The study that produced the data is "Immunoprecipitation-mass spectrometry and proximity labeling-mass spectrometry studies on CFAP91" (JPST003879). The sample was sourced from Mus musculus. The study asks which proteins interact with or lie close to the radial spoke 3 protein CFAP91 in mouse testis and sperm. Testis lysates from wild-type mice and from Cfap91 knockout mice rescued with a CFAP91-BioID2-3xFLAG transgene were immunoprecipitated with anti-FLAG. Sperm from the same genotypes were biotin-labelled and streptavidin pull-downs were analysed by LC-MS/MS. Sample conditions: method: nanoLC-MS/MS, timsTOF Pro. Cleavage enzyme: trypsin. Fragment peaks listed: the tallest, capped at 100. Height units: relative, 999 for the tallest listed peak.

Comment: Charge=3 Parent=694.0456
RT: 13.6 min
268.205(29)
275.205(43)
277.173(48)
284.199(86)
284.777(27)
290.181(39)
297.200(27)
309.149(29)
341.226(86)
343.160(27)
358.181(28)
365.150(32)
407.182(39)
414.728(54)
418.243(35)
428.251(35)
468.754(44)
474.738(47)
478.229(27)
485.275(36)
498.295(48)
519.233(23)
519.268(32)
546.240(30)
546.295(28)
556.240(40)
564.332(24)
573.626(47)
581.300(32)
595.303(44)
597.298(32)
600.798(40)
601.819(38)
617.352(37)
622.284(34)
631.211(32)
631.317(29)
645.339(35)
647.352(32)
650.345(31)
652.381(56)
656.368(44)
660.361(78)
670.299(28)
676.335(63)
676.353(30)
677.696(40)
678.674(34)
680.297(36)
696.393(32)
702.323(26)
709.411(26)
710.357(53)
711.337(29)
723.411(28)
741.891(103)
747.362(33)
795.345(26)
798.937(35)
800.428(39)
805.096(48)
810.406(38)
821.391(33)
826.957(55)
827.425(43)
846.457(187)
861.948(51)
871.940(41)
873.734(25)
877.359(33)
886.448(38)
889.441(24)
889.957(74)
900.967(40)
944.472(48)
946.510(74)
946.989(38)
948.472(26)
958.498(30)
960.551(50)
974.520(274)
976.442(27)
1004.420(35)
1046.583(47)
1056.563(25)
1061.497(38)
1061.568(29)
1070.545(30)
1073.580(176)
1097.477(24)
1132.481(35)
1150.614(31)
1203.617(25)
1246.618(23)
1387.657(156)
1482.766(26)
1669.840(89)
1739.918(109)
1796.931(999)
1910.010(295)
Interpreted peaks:
m/z 275.205: y2 +KK
m/z 652.381: y5 +MVF
m/z 709.411: y6 +G
m/z 846.457: y7 +H
m/z 660.361: y12++
m/z 1482.766: y13 +Y
m/z 741.891: y13++
m/z 826.957: y15++ +GI
m/z 1739.918: y16 +S
m/z 1796.931: y17 +G
m/z 1910.010: y18 +L
m/z 284.199: b2 +[Carbamidomethyl]-IL
m/z 428.251: b4 +GS
m/z 485.275: b5 +G
m/z 564.332: y10-H2O++
m/z 861.948: y16-NH3++
m/z 889.957: y17-H2O++
m/z 946.510: y18-H2O++
m/z 946.989: y18-NH3++
m/z 958.498: b18-H2O++
Best match: [Carbamidomethyl]-ILGSGIYSSSVLHGMVFKK - good
PTMs: carbamidomethylation on the N-terminus; Matched intensity: 42%; From protein: T-complex protein 1 subunit theta (Cct8, P42932); Residues: 207-225; Taxon: Mus musculus